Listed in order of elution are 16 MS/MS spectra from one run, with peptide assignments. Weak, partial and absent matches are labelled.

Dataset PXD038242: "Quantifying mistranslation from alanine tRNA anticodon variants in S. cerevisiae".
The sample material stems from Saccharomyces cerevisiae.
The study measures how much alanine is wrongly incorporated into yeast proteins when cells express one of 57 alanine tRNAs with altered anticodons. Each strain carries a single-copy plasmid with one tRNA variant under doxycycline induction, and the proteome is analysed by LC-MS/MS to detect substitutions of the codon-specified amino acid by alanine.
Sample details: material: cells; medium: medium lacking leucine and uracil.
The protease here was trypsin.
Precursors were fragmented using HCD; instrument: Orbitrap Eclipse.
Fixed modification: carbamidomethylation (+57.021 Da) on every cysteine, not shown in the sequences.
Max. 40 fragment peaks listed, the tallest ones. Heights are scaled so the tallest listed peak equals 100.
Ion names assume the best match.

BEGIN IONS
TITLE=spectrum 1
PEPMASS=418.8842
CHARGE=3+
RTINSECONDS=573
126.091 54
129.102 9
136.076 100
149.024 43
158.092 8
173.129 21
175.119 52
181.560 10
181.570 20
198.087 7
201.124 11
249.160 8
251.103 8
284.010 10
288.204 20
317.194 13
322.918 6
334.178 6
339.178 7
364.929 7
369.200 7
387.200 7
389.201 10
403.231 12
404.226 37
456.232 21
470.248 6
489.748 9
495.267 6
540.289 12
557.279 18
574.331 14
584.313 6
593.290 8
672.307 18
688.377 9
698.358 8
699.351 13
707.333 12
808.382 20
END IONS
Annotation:
y1 +R: 175.119
y4 +GHS: 456.232
y5 +H: 593.290
y6 +N: 707.333
y7 +T: 808.382
y8++ +K(ac): 489.748
y1-NH3: 158.092
a2: 249.160
immonium K(ac)-NH3: 126.091
immonium Y: 136.076
Rank 1: IYK(ac)TNHGHSR
Confidence: 0.90

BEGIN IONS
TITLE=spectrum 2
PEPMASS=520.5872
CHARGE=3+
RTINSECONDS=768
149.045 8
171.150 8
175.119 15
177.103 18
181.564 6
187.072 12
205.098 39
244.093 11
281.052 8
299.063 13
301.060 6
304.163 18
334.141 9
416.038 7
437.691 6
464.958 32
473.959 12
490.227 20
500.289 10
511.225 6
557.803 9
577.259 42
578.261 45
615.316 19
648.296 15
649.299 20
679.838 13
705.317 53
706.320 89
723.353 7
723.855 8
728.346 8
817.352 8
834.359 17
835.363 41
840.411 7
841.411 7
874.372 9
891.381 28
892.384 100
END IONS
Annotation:
y1 +R: 175.119
y8++: 500.289
y9++ +D: 557.803
y10++ +D: 615.316
y11++ +E: 679.838
y12++ +S: 723.353
y12++ isotope: 723.855
Rank 1: NSEDDSNRPISK(ac)R
Confidence: 0.90
Probable second peptide in the scan: FGEGASGEER, charge 2, m/z 519.73; its peaks: b2 205.098, y2 304.163, b3 334.141, y4 490.227, y5 577.259, y6 648.296, y7 705.317, y8 834.359, y9 891.381

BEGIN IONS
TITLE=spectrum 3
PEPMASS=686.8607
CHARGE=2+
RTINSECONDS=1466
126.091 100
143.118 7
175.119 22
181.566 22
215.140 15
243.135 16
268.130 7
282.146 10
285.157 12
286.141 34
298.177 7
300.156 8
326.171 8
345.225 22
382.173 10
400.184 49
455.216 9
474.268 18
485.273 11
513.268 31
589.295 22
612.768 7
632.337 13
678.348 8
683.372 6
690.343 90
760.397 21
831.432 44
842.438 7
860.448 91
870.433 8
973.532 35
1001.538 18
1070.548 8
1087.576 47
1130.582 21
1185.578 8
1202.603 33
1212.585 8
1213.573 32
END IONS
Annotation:
y1 +R: 175.119
y5: 632.337
y6 +Q: 760.397
y7 +A: 831.432
y8 +K(ac): 1001.538
y9 +E: 1130.582
b2 +LE: 243.135
a2: 215.140
precursor-NH3++: 678.348
immonium K(ac)-NH3: 126.091
immonium K(ac): 143.118
Rank 1: LEEK(ac)AQNTIER
Confidence: 0.98

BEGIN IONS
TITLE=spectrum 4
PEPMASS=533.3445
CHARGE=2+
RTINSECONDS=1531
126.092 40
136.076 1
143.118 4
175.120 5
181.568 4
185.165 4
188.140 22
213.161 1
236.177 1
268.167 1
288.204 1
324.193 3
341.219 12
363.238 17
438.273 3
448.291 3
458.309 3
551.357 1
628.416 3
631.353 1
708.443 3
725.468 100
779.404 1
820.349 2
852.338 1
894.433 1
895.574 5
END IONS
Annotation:
y1 +R: 175.120
y2 +L: 288.204
y3 +K(ac): 458.309
b2 +IV: 213.161
a2: 185.165
immonium K(ac)-NH3: 126.092
immonium K(ac): 143.118
Rank 1: IVNLAPK(ac)LR
Confidence: 0.40

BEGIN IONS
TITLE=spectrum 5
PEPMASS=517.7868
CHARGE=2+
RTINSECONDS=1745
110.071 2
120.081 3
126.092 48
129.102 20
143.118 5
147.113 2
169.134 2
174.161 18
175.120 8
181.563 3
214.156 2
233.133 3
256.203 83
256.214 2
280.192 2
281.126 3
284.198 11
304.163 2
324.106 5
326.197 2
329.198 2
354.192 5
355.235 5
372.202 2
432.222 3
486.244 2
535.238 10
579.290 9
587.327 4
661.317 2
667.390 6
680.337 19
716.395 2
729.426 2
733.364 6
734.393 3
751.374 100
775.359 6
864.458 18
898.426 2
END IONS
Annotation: no ion series assigned
Rank 1: no reliable match

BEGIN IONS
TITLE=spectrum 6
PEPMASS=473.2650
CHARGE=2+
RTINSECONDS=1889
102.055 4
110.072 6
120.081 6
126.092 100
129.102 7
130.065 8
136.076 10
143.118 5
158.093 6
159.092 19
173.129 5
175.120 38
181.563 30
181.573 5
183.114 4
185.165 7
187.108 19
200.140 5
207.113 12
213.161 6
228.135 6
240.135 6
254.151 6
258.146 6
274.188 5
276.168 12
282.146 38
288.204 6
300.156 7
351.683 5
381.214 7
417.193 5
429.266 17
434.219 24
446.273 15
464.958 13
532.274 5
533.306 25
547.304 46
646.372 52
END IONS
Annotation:
y1 +R: 175.120
y2 +V: 274.188
y3 +C: 434.219
y4 +I: 547.304
y5 +V: 646.372
b2 +EK(ac): 300.156
y1-NH3: 158.093
y3-NH3: 417.193
b2-H2O: 282.146
b3-H2O: 381.214
a1: 102.055
immonium K(ac)-NH3: 126.092
immonium K(ac): 143.118
Rank 1: EK(ac)VICVR
Confidence: 0.95

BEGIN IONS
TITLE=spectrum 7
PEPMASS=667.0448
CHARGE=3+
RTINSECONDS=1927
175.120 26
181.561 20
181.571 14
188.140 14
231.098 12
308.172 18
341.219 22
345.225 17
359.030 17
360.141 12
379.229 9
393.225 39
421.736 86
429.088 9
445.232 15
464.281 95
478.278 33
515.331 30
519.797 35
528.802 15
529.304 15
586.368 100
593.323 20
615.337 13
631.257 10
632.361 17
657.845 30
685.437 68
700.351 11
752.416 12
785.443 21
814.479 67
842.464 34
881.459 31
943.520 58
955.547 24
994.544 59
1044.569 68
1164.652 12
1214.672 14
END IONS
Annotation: no ion series assigned
Rank 1: none found

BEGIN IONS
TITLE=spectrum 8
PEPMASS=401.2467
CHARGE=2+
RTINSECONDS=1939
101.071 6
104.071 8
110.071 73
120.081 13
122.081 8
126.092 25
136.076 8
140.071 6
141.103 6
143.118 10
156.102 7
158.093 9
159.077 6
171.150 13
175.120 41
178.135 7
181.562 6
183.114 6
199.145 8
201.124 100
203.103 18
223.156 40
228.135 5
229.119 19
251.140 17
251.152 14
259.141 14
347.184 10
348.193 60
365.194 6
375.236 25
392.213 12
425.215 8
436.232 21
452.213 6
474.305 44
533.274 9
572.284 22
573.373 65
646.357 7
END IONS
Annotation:
y1 +R: 175.120
y3 +VT: 375.236
y4 +V: 474.305
y5 +V: 573.373
b2 +DI: 229.119
y1-NH3: 158.093
y2-NH3: 259.141
a2: 201.124
int(VV-CO): 171.150
int(VV): 199.145
Rank 1: DIVVVTR
Confidence: 0.70

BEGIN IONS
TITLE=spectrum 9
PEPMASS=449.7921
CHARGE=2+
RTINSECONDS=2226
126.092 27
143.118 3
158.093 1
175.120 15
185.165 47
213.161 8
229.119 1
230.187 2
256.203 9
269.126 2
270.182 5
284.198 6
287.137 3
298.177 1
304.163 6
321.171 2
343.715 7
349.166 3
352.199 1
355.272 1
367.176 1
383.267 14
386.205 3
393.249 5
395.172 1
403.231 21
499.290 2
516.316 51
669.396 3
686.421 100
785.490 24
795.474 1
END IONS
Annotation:
y1 +R: 175.120
y2 +E: 304.163
y3 +V: 403.231
y4 +L: 516.316
y5 +K(ac): 686.421
y5++: 343.715
y6 +V: 785.490
y6++: 393.249
b2 +LV: 213.161
b3 +K(ac): 383.267
y1-NH3: 158.093
y2-NH3: 287.137
y3-NH3: 386.205
y4-NH3: 499.290
y5-NH3: 669.396
a2: 185.165
a3: 355.272
int(VE): 229.119
int(K(ac)L-CO): 256.203
int(VK(ac)): 270.182
int(K(ac)L): 284.198
immonium K(ac)-NH3: 126.092
immonium K(ac): 143.118
Rank 1: LVK(ac)LVER
Confidence: 0.98

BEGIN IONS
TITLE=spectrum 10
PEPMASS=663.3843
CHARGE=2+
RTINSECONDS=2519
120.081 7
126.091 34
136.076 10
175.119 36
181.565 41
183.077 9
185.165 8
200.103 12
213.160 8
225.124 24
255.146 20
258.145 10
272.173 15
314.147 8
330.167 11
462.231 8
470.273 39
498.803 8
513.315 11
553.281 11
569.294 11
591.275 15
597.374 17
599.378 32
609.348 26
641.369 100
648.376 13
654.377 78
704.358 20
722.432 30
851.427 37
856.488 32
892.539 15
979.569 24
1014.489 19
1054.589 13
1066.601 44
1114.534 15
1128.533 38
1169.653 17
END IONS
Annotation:
y1 +R: 175.119
y2 +P: 272.173
y4 +PT: 470.273
y8++: 498.803
b3 +(ac)-SIS: 330.167
b7: 856.488
b9 +PT: 1054.589
y2-NH3: 255.146
y5-NH3: 609.348
y6-NH3: 722.432
y7-NH3: 892.539
y8-NH3: 979.569
y9-NH3: 1066.601
b2-H2O: 225.124
b5-H2O: 569.294
precursor-H2O++: 654.377
int(SK(ac)): 258.145
immonium K(ac)-NH3: 126.091
Rank 1: (ac)-SISSK(ac)IRPTPR
Confidence: 0.90

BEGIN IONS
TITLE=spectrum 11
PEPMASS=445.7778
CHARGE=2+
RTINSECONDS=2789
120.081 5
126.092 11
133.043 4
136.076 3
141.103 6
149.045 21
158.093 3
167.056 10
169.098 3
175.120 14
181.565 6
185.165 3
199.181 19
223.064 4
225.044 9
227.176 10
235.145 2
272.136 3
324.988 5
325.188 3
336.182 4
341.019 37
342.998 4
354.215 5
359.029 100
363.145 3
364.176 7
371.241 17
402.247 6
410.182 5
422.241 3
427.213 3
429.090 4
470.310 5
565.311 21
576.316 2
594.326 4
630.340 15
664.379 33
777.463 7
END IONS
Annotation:
y1 +R: 175.120
y3 +IN: 402.247
y4 +Y: 565.311
y5 +V: 664.379
y6 +L: 777.463
b2 +LL: 227.176
y1-NH3: 158.093
y2-NH3: 272.136
a2: 199.181
immonium Y: 136.076
Rank 1: LLVYINR
Confidence: 0.95

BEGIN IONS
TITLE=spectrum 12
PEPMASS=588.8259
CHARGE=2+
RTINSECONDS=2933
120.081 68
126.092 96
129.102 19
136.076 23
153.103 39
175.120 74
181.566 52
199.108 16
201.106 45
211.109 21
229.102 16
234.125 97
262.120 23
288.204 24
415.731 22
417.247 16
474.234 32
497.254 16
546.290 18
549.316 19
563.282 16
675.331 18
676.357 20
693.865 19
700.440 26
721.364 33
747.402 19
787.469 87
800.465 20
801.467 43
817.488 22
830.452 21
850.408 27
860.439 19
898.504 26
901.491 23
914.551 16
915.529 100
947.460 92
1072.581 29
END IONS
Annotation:
y1 +R: 175.120
y2 +L: 288.204
y3 +E: 417.247
y5 +IK(ac): 700.440
y6 +S: 787.469
y7 +Q: 915.529
b2 +NF: 262.120
y7-NH3: 898.504
a2: 234.125
immonium F: 120.081
immonium K(ac)-NH3: 126.092
Rank 1: NFQSIK(ac)ELR
Confidence: 0.95

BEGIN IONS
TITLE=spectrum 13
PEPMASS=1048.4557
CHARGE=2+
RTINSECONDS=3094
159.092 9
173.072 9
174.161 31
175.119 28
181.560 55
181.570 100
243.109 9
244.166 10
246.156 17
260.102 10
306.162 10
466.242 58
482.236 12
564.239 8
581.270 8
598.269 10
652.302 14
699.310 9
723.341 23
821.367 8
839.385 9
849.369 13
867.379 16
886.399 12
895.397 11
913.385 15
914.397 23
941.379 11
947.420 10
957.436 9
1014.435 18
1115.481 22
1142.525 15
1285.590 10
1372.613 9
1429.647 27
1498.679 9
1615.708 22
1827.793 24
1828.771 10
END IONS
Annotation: no ion series assigned
Rank 1: no peptide assigned

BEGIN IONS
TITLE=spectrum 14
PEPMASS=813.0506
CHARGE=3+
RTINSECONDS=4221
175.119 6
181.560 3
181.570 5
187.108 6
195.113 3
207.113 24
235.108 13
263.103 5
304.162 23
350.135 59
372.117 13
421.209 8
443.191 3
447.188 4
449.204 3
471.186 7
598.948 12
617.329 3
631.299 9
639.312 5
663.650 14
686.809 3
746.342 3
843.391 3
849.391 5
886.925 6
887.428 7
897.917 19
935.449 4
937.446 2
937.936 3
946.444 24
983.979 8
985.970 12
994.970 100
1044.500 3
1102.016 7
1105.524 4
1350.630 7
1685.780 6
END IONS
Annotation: no ion series assigned
Rank 1: no reliable match

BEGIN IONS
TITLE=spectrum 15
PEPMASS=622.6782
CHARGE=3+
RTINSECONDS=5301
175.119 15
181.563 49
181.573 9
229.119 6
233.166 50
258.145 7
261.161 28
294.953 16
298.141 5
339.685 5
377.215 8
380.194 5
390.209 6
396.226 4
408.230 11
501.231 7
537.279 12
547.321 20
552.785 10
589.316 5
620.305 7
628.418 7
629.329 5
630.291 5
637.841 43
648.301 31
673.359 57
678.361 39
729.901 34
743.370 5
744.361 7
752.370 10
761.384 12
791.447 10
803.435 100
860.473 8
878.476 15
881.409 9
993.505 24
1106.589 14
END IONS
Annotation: no ion series assigned
Rank 1: no confident match

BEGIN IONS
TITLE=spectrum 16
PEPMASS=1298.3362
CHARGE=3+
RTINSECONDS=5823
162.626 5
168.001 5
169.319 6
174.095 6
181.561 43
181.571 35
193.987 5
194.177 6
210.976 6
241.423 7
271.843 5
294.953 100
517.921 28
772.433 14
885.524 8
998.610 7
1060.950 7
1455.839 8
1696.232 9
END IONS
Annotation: no ion series assigned
Rank 1: unknown